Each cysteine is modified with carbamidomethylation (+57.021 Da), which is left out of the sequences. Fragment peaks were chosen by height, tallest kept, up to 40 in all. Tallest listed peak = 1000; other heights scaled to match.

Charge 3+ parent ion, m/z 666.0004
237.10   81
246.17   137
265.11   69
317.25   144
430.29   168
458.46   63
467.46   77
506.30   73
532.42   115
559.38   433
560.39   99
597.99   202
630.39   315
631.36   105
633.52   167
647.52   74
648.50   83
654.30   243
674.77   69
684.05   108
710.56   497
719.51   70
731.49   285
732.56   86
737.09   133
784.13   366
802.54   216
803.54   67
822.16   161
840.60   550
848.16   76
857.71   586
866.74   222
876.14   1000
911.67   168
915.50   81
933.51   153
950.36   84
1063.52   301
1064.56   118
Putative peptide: TYAGLNSADGIMATAELAAR
Estimated confidence: very high, 99%
Alternative assignments: none
Chemical formula: C84H138N24O30S; Theoretical neutral mass: 1994.9731 Da; Precursor error: +3.1 ppm; Backbone bonds with an ion: 12 of 19; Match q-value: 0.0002; Order not shown by the fragments: T1-Y2, A3-L5, N6-G10
Annotated peaks:
237.10   81 [a2]
246.17   137 [y2]
265.11   69 [b2]
317.25   144 [y3]
430.29   168 [y4]
458.46   63 [none]
467.46   77 [none]
506.30   73 [b5]
532.42   115 [b11++]
559.38   433 [y5]
560.39   99 [y5 13C]
597.99   202 [b12++]
630.39   315 [y6]
631.36   105 [y6 13C]
633.52   167 [b13++]
647.52   74 [none]
648.50   83 [none]
654.30   243 [none]
674.77   69 [b14-H2O++]
684.05   108 [b14++]
710.56   497 [b15-H2O++]
719.51   70 [b15++]
731.49   285 [y7]
732.56   86 [y7 13C]
737.09   133 [y15-H2O++]
784.13   366 [b16++]
802.54   216 [y8 or y16++]
803.54   67 [none]
822.16   161 [y17-H2O++]
840.60   550 [b17++]
848.16   76 [none]
857.71   586 [none]
866.74   222 [y18++]
876.14   1000 [b18++]
911.67   168 [b19++]
915.50   81 [y9-H2O]
933.51   153 [y9]
950.36   84 [b10]
1063.52   301 [b11]
1064.56   118 [b11 13C]

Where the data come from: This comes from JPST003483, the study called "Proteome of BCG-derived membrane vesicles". In terms of species, the sample is from Mycobacterium tuberculosis variant bovis BCG. Recorded for this sample: strain: BCG; material: membrane vesicles; extract: SDS-PAGE in-gel tryptic digest. The peptides come from proteins digested with trypsin. The measurements were made on LTQ Orbitrap Velos Pro. Fragments were measured at unit resolution, so match them within 0.5 m/z.